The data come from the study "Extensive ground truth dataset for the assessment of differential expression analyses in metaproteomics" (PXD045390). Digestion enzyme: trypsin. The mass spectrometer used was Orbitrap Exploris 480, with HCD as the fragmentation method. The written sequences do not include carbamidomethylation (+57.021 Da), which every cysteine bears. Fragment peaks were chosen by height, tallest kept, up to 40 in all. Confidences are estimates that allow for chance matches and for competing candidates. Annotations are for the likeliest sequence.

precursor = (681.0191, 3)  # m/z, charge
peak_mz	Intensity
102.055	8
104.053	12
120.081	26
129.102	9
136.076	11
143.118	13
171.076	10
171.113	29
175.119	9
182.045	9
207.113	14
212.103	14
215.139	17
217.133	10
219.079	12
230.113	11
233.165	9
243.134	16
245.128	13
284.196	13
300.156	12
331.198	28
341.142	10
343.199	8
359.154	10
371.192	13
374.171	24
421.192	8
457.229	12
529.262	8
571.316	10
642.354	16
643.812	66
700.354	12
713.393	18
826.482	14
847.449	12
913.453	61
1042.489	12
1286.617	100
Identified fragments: y1 (175.119), y7 (913.453), y7^2 (457.229), y8 (1042.489), y10 (1286.617), y10^2 (643.812), y11^2 (700.354), b2 (171.113), b3 (284.196), a2 (143.118), internal ASA-18 (212.103), internal LE-28 (215.139), internal PF-28 (217.133), internal ASA (230.113), internal LE (243.134), internal PF (245.128), internal GLE (300.156), internal ASAI (343.199), internal EASA (359.154), internal GLEA (371.192), internal PFE (374.171), imm. E (102.055), imm. F (120.081)
Peptide call: IGLEASAIPFEPHEDLFR (good)
Modifications: none; Elemental formula: C94H141N23O28; Explained intensity: 71%; Cleavages seen: 7 of 17; Order taken from the database: I1-G2, E4-A7, P9-F10, P12-F17